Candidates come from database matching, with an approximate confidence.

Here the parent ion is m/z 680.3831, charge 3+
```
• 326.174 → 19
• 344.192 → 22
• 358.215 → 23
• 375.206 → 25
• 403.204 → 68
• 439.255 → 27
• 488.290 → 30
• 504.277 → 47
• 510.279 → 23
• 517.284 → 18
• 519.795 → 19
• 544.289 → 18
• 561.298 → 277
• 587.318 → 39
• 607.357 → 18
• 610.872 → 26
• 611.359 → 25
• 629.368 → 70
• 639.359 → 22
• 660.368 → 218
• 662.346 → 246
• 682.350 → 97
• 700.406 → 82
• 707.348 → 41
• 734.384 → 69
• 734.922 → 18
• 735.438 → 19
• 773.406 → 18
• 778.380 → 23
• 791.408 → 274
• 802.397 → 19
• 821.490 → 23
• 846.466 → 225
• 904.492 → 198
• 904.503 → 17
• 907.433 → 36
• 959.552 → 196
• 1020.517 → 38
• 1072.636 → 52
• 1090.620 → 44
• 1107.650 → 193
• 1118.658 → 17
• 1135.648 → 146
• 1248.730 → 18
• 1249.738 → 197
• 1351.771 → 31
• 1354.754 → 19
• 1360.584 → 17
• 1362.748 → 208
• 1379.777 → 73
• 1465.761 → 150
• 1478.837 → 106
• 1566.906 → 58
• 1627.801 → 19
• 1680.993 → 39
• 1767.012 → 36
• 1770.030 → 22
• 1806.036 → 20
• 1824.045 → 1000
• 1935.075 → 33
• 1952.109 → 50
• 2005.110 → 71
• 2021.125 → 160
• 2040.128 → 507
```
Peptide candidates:
1) SQGSLVLHK(hib)VIMVGSGGVGK (prob. 0.90)
PTMs: hydroxyisobutyrylation on K9
Precursor mass error: +1.5 ppm
Backbone bonds with an ion: 10 of 19
Organism: Mus musculus
Observed mass: 2038.127 Da
Stretches of unproven order: S4-L5, V6-L7, H8-V10, S15-K20
Explained peaks: 504.277 [y6]; 510.279 [b9-NH3^2]; 561.298 [y7]; 660.368 [y8]; 773.406 [y9-H2O]; 791.408 [y9]; 904.492 [y10]; 1107.650 [a10]; 1135.648 [b10]; 1248.730 [b11]; 1351.771 [a12]; 1354.754 [y13]; 1362.748 [b12-NH3]; 1379.777 [b12]; 1478.837 [b13]; 1566.906 [y15]; 1767.012 [y17]; 1806.036 [y18-H2O]; 1824.045 [y18]; 1935.075 [y19-NH3]; 1952.109 [y19]

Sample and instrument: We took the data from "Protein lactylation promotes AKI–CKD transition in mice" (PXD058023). Sample: Mus musculus. Kidney tissue ground in liquid nitrogen and lysed in 8 M urea with deacetylase inhibitors (NAM, TSA). Proteins reduced with DTT, alkylated with iodoacetamide and digested with trypsin. Lactyl-lysine peptides enriched, analysed by LC-MS/MS on a timsTOF Pro. The sample: material: kidney. Proteins were digested with trypsin. The mass spectrometer was timsTOF Pro. Fragment m/z values are singly charged equivalents where a charge could be assigned, and as recorded otherwise.